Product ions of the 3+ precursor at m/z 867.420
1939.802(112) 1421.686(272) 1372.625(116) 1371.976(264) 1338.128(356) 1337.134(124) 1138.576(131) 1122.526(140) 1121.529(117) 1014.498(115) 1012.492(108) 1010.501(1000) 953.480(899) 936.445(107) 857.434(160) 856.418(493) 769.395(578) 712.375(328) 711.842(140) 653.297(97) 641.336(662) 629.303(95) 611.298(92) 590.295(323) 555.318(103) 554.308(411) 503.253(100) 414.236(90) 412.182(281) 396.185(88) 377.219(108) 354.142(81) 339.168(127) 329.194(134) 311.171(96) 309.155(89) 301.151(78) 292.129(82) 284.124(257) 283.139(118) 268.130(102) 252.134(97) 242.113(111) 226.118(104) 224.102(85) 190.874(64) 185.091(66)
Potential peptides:
1. FSGLQGPPGPPGSPGEQGPSGASGPAGPR, 0.90
Modifications: none
Calculated mass: 2599.2415 Da
Matched intensity: 71%
Protein: Collagen alpha-1(I) chain (COL1A1, P02452)
Taxon: Homo sapiens
Stretches of unproven order: F1-G3, L4-G6, P7-S13, P14-Q17, G24-A26, G27-R29
Matched peaks: SP internal 185.091, PGS-H2O internal 224.102, GPA internal 226.118, PGS internal 242.113, GPP internal 252.134, QGP internal 283.139, PGE internal 284.124, b3 292.129, GPPG internal 309.155, y3 329.194, PPGS internal 339.168, PGEQ internal 412.182, y6 554.308, b6 590.295, y7 641.336, y8 712.375, y9 769.395, y10 856.418, y11-NH3 936.445, y11 953.480, y12 1010.501, y13-NH3 1121.529, y13-NH3 M+1 1122.526, y16 1421.686

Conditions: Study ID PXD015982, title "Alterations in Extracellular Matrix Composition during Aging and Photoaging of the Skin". The sample was taken from Homo sapiens. Conditions of this sample: material: skin, hip; extract: insoluble ECM fraction (CNBr digest). Protein digestion was performed with trypsin. The experiment used LTQ Orbitrap Velos as its mass spectrometer.